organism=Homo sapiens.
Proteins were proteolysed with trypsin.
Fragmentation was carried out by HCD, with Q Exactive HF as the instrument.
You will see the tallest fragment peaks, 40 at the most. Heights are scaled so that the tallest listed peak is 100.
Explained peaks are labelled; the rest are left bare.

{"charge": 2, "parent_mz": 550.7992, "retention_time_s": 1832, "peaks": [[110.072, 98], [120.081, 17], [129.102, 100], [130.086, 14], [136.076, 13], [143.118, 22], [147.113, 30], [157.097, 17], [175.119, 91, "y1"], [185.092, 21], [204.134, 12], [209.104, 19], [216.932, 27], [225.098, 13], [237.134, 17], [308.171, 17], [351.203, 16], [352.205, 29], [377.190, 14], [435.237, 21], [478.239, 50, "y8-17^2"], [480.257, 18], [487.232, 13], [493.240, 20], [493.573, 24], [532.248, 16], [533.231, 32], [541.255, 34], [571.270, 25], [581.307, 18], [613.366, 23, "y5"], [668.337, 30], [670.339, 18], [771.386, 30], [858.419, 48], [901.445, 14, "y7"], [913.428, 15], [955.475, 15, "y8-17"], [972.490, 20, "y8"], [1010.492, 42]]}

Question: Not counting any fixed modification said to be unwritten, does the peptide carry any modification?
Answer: Yes, it is modified: carbamidomethylation on C4.

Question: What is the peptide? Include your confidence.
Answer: KAQC(+57.02)PIVER, probability 99%
Probably mixed in: VAHSDKPGSTSTASFR, charge 3, m/z 549.94; its peaks: 308.171 b3, 480.257 y4, 581.307 y5, 668.337 y6, 1010.492 y10